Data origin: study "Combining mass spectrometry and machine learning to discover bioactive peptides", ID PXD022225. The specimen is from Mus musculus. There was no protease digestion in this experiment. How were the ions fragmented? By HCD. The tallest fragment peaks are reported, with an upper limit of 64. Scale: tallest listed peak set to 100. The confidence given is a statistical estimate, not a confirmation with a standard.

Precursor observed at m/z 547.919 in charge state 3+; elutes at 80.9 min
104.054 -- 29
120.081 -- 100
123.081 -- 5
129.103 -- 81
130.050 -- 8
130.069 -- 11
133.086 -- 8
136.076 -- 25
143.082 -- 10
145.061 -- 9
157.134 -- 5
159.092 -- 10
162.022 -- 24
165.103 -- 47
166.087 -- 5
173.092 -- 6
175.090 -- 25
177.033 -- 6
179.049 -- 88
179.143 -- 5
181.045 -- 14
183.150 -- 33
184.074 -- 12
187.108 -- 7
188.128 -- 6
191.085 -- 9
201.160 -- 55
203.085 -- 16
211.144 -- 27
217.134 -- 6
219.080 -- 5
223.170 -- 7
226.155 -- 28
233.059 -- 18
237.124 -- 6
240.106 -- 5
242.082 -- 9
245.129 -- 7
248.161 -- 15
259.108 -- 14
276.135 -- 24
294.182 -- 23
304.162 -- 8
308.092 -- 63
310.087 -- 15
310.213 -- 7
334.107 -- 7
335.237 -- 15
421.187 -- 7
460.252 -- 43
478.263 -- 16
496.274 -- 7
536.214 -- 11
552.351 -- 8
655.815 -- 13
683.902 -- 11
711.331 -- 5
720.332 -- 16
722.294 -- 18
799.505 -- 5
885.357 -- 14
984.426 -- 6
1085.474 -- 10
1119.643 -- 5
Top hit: MAEPKTVYWDRDM
Estimated confidence: 99%
Next best: none in contention
Mods: none
Chemical formula: C72H108N18O22S2
Matched intensity: 18%
Cleavages seen: 8 of 12
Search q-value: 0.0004
Protein match: Beta-2-microglobulin (B2m, P01887)
Residues: 107-119
Measured neutral mass: 1640.735 Da
Fragment assignments: immonium M at 104.054, immonium Y at 136.076, immonium W at 159.092, a2 at 175.090, b2 at 203.085, y3 at 421.187, y4 at 536.214, y10++ at 655.815, y11-H2O++ at 711.331, y11++ at 720.332, y5 at 722.294, y6 at 885.357, y7 at 984.426, y8 at 1085.474